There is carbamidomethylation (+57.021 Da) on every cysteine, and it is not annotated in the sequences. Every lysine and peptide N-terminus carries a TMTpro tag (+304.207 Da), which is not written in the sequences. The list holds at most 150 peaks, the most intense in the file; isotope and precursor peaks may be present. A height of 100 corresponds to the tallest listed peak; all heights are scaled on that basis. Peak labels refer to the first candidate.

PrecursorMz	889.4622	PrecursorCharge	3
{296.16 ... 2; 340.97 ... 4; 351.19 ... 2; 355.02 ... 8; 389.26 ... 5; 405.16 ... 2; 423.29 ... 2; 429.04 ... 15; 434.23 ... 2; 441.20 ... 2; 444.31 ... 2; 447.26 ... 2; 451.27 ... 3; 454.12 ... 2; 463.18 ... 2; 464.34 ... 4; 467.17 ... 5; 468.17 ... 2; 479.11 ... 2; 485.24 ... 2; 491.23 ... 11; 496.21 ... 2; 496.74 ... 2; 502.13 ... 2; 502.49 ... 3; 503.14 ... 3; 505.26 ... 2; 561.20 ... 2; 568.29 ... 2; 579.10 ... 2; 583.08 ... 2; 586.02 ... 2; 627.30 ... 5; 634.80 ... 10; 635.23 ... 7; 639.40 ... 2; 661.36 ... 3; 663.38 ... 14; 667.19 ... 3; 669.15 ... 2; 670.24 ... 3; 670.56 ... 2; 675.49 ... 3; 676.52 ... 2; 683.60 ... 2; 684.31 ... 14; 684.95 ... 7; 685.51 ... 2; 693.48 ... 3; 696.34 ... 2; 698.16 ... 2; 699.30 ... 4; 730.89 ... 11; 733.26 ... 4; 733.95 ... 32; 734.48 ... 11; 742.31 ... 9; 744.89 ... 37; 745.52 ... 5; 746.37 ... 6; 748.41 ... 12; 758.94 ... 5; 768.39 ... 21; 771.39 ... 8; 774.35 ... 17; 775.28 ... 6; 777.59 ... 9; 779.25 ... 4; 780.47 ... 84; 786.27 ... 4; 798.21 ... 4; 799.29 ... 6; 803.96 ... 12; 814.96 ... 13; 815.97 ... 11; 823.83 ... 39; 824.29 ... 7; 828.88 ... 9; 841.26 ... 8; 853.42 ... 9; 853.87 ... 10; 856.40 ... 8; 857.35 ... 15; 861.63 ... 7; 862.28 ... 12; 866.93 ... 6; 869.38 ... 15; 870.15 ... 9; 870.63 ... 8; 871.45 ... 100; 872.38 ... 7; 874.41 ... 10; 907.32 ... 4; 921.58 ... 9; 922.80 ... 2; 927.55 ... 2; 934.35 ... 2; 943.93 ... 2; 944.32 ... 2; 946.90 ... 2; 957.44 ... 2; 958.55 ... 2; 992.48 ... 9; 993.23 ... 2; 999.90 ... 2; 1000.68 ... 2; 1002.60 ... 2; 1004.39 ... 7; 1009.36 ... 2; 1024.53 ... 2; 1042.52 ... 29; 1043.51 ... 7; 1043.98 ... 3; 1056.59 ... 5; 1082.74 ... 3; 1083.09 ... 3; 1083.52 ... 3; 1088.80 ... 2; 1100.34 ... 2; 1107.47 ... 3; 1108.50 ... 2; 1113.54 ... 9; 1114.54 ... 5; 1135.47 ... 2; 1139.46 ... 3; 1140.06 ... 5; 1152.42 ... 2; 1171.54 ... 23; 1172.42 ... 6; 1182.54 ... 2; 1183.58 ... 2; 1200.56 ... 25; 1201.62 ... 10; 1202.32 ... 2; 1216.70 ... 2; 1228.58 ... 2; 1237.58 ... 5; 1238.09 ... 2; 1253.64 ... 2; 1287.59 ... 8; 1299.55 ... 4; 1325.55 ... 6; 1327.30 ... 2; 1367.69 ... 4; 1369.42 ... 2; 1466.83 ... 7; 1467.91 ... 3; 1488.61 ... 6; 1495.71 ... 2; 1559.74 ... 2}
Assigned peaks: y3+ at 389.26; y6+ at 780.47; y8+ at 1042.52; y9+ at 1113.54; y10+ at 1200.56; y11+ at 1299.55; y13++ at 748.41; b5+ at 856.40; b7+ at 1056.59; b8+ at 1171.54; b9++ at 634.80; b10+ at 1367.69; b10++ at 684.31; b11+ at 1466.83; b11++ at 733.95; b12++ at 777.59; b17++ at 1083.09; y8-H2O+ at 1024.53; b12-H2O++ at 768.39; b13-H2O++ at 803.96; b16-H2O++ at 992.48; y15++ or b14++ at 870.63; y8+ isotope at 1043.51; y9+ isotope at 1114.54; b8+ isotope at 1172.42; y10+ isotope at 1201.62; b11+ isotope at 1467.91
Candidate sequences:
1. TVFGFAEDPVVSADFDYLTLR	99%
Explained intensity: 34% | Source protein: SgaA-like protein (KY5_5982c, A0A291QGR2) | Protein positions: 184-204 | Observed mass: 2665.365 Da

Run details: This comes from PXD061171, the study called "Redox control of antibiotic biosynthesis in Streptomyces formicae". Species of origin: Streptomyces formicae. The study examines how the formicamycin biosynthetic gene cluster in Streptomyces formicae is regulated by its pathway-specific regulators, including the redox-sensitive MarR-family repressor ForJ. Whole-cell proteomics compared wild type with a forJ deletion mutant grown on solid medium, using TMT16plex multiplexing with high-pH reversed-phase fractionation. Sample conditions: material: whole-cell biomass; medium: SFM agar; time: 5 days growth. enzyme=trypsin. Instrument used: Orbitrap Eclipse. Fragmentation used: CID. The fragment scans are low resolution (about ±0.5 m/z).